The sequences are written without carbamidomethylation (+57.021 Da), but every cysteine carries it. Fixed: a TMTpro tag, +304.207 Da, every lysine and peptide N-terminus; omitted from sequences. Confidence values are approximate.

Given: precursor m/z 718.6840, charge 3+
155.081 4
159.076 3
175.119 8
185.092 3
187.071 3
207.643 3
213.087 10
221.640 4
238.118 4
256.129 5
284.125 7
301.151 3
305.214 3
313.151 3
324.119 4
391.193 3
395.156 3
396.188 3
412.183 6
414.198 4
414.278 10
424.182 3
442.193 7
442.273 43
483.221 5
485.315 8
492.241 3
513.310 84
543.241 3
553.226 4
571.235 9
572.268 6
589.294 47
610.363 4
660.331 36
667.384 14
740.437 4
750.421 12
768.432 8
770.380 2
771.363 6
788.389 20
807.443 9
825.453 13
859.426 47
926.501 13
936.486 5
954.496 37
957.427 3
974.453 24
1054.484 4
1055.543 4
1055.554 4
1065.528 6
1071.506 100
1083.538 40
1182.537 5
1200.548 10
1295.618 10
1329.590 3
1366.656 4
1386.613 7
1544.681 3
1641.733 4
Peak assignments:
y1	175.119
y3	391.193
y4	492.241
y5	589.294
y6	660.331
y7	788.389
y8	859.426
y9	974.453
y10	1071.506
y11	1200.548
y12	1329.590
y13	1386.613
y15	1544.681
y16	1641.733
b1	442.273
b1²⁺	221.640
b2	513.310
b3	610.363
b4	667.384
b5	768.432
b6	825.453
b7	954.496
b8	1083.538
b10	1295.618
b11	1366.656
y5-NH3	572.268
y7-H2O	770.380
y7-NH3	771.363
y9-NH3	957.427
y10-NH3	1054.484
y11-H2O	1182.537
b5-H2O	750.421
b6-H2O	807.443
b7-H2O	936.486
b8-H2O	1065.528
a1	414.278
a2	485.315
a5	740.437
a7	926.501
a8	1055.543
internal PG	155.081
internal GT	159.076
internal PD-CO	185.092
internal GE	187.071
internal PD	213.087
internal PGT-H2O	238.118
internal PGT	256.129
internal PDA	284.125
internal PGTG	313.151
internal PDAQ	412.183
internal PGTGE	442.193
internal PDAQA	483.221
internal PGTGEE	571.235
tag ion	305.214
Ranked matches:
* HAPGTGEEPDAQAPTSER (prob. 0.99)
Elemental formula: C83[13C]7H141N25[15N]2O34
Theoretical neutral mass: 2153.0310 Da
Mass error: -0.4 ppm
Intensity explained: 96%
Cleavages seen: 16 of 17
Taxon: Rattus norvegicus
Measured neutral mass: 2153.030 Da
Stretches of unproven order: S16-E17

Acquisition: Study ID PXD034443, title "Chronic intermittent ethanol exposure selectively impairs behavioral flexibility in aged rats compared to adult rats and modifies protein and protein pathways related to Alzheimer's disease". The sample analysed here came from Rattus norvegicus. Conditions of this sample: material: hippocampus; time: aged (70 weeks old at start); tmt mix: ethanol gavage and water gavage rats; fraction: 2. Proteins were cut into peptides with trypsin. Instrument used: Q Exactive HF.